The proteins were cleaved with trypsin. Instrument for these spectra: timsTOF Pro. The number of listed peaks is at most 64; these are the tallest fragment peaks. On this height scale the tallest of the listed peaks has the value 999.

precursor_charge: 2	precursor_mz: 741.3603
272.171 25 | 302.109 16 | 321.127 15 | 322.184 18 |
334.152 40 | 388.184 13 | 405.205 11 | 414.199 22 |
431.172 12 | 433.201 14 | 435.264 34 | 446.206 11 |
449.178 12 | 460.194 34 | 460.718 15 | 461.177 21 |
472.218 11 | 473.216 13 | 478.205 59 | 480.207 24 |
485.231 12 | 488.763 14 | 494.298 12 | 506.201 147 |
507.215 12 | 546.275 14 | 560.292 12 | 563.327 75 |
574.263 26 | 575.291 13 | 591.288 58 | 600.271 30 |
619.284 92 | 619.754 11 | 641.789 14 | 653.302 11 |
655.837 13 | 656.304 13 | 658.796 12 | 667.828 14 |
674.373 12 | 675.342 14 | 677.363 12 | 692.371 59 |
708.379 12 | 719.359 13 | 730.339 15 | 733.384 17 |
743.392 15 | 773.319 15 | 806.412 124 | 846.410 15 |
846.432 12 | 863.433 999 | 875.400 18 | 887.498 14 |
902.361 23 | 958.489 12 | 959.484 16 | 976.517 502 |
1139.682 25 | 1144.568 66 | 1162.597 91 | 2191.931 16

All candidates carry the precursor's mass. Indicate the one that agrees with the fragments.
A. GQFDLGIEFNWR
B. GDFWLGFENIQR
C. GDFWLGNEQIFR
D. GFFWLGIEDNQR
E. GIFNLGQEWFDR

C fits best.

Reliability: 85%
Competing matches: GDFWIGNEQIFR 10%
Peaks accounted for, taking the likeliest candidate:
302.109: b3-H2O
322.184: y2
334.152: FW internal
414.199: LGNE internal
449.178: DFW internal
478.205: a4
485.231: NEQI internal
488.763: y8++
506.201: b4
563.327: y4
591.288: a5
619.284: b5
675.342: y5-NH3
692.371: y5
773.319: b7-NH3
806.412: y6
846.410: y7-NH3
863.433: y7
902.361: b8-NH3
959.484: y8-NH3
976.517: y8
1162.597: y9